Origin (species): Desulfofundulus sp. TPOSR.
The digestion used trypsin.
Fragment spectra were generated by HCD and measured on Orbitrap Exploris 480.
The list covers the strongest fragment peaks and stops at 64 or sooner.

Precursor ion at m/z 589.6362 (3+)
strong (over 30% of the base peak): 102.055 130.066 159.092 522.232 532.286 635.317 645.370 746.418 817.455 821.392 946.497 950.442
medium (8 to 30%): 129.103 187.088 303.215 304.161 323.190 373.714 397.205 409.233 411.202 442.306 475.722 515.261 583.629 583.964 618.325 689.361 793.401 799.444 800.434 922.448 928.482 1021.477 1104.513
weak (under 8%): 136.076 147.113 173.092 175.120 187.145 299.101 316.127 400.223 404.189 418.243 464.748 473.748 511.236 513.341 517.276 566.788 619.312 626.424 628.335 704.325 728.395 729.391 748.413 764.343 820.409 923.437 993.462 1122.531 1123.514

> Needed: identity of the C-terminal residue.
K = lysine.

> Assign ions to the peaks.
imm. E = 102.055; y1-H2O = 129.103; imm. Y = 136.076; y1 = 147.113; imm. W = 159.092; int. AT = 173.092; y2 = 303.215; y5^2+ = 323.190; y6^2+ = 373.714; int. ATLN = 400.223; y7^2+ = 409.233; b6^2+ = 411.202; y3 = 418.243; y8-H2O^2+ = 464.748; y8^2+ = 473.748; b7^2+ = 475.722; b8^2+ = 511.236; y4-NH3 = 515.261; b4 = 522.232; y4 = 532.286; y9^2+ = 566.788; parent-H2O^3+ = 583.629; parent-NH3^3+ = 583.964; b5 = 635.317; y5 = 645.370; y6-NH3 = 729.391; y6 = 746.418; y13-H2O^2+ = 793.401; y7-H2O = 799.444; y7-NH3 = 800.434; y7 = 817.455; b6 = 821.392; a7 = 922.448; y8-H2O = 928.482; y8 = 946.497; b7 = 950.442; b8 = 1021.477; b9-H2O = 1104.513; b9 = 1122.531

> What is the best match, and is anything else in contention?
YRSDIWEATLNDRK (99%)

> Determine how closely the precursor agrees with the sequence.
By calculation the m/z is 589.6322, which means an error of +6.8 ppm.

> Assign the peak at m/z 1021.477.
The signal at m/z 1021.477 corresponds to b8, namely the first 8 residues (YRSDIWEA), charge 1+.

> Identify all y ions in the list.
y1, y2, y3, y4, y5, y6, y7, y8 and y9.

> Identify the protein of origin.
Uncharacterized protein (GFC01_15950, A0A6N7IUC6, Desulfofundulus thermobenzoicus), residues 81 to 94.